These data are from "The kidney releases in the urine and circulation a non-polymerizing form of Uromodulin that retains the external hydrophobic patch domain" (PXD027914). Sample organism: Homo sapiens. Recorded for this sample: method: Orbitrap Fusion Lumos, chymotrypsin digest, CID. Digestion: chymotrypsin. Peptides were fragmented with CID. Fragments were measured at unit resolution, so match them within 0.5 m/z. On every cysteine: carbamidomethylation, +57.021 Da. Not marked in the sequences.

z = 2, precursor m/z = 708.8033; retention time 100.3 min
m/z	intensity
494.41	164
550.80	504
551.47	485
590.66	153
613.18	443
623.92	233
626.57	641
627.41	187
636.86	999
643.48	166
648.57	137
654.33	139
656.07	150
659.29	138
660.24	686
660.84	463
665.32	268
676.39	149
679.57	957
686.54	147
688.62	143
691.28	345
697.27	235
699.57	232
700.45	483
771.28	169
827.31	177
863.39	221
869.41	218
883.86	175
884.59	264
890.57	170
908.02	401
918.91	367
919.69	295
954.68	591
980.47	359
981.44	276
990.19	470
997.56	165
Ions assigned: 665.32: y6; 890.57: y8; 980.47: b8; 863.39: b7-H2O; 981.44: b8 isotope
Best match: M[Oxidation]YDTPQEVAEAF (90%)
Modified residues: oxidation on M1 | Elemental formula: C62H89N13O23S | Calculated monoisotopic mass: 1415.5915 Da | Intensity explained: 10% | Protein's organism: Homo sapiens | Observed mass: 1415.592 Da | Residues the ladder does not order: M1-T4, P5-Q6, E7-V8, A9-F12